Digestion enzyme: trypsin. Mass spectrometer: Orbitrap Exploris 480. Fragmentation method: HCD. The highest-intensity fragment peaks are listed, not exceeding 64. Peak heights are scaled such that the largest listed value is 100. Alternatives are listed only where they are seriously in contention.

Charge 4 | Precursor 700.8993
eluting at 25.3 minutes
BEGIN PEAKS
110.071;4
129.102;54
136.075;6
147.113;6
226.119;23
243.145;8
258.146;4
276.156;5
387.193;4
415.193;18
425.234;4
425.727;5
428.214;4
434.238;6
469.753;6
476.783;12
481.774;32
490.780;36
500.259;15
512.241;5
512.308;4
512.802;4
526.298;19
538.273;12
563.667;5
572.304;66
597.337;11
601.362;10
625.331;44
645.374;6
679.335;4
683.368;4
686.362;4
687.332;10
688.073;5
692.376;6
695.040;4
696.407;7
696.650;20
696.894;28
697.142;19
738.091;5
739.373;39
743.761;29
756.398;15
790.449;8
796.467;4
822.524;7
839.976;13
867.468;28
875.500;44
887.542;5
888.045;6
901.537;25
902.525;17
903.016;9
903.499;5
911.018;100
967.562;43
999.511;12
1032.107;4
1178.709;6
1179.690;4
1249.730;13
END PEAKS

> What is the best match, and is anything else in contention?
REEPINKLAAVTRPLLPSKDPAQEK
Posterior probability: 0.99

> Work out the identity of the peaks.
147.113: y1
276.156: y2
572.304: y5
687.332: y6
999.511: y9
500.259: y9++
790.449: y14++
839.976: y15++
875.500: y16++
911.018: y17++
967.562: y18++
645.374: y18+++
688.073: y19+++
415.193: b3
512.241: b4
625.331: b5
739.373: b6
867.468: b7
434.238: b7++
490.780: b8++
526.298: b9++
563.667: b15+++
901.537: b16++
601.362: b16+++
743.761: b20+++
129.102: y1-H2O
258.146: y2-H2O
425.234: b7-H2O++
425.727: b7-NH3++
481.774: b8-H2O++
597.337: a5
243.145: int(NK)
428.214: int(PSKD)

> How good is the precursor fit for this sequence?
The calculated value is m/z 700.8974, and the resulting error is +2.6 ppm.